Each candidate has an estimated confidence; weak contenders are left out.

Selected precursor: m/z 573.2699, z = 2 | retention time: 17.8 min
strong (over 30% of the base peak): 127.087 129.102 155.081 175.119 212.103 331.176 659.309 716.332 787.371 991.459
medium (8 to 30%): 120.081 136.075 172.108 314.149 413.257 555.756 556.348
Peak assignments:
- 787.37: y8
- 716.33: y7
- 175.12: y1
- 212.10: b3
- 155.08: b2
- 659.31: y6
- 991.46: y10
- 127.09: a2
- 120.08: imm(F)
What it could be:
1. GPGFAGPGSQDR (99%)
Calculated mass: 1144.5261 Da
Explained intensity: 71%
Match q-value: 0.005
Observed mass: 1144.525 Da
Stretches of unproven order: G1-P2, P7-D11

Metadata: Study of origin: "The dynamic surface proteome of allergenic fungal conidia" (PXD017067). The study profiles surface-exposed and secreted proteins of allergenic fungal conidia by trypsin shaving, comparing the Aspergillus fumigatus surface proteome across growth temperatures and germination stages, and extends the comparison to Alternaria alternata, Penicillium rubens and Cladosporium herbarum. The sample: material: resting conidia. Protein digestion was performed with trypsin. Recorded on Q Exactive.